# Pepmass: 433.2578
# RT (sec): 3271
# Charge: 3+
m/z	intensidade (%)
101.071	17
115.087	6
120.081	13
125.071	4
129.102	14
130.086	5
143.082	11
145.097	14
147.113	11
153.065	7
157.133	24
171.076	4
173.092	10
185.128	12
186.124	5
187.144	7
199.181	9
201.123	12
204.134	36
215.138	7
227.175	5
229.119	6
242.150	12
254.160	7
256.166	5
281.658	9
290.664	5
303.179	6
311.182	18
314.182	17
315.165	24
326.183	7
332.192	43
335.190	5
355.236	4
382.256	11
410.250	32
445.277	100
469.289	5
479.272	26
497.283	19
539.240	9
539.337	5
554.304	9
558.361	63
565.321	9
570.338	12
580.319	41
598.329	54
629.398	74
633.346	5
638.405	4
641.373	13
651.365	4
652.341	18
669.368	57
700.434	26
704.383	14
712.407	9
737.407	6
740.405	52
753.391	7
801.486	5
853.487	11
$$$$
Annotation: 147.11 [y1 +K] | 204.13 [y2 +G] | 332.19 [y3 +Q] | 445.28 [y4 +L] | 558.36 [y5 +L] | 629.40 [y6 +A] | 700.43 [y7 +A] | 801.49 [y8 +T] | 254.16 [b2 +RP] | 311.18 [b3 +G] | 410.25 [b4 +V] | 497.28 [b5 +S] | 598.33 [b6 +T] | 669.37 [b7 +A] | 335.19 [b7^2+] | 740.41 [b8 +A] | 853.49 [b9 +L] | 129.10 [y1-18] | 130.09 [y1-17] | 186.12 [y2-18] | 314.18 [y3-18] | 315.17 [y3-17] | 479.27 [b5-18] | 580.32 [b6-18] | 290.66 [b6-18^2+] | 652.34 [b7-17] | 326.18 [b7-18^2+] | 382.26 [a4] | 469.29 [a5] | 570.34 [a6] | 641.37 [a7] | 712.41 [a8] | 115.09 [internal AA-28] | 143.08 [internal AA] | 145.10 [internal TA-28] | 157.13 [internal AL-28] | 173.09 [internal TA] | 185.13 [internal AL] | 199.18 [internal LL-28] | 227.18 [internal LL] | 242.15 [internal LQ] | 256.17 [internal AAL] | 355.24 [internal LLQ] | 101.07 [imm Q]
Putative IDs: {"RPGVSTAALLQGK": "99%"}
PTMs: none; Calculated monoisotopic mass: 1296.7514 Da; Explained intensity: 87%; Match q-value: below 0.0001; Neutral mass: 1296.752 Da; Order not shown by the fragments: R1-P2

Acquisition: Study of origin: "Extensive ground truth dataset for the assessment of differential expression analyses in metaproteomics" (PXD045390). Proteins were subjected to digestion with trypsin. MS/MS on Orbitrap Exploris 480, fragmentation by HCD.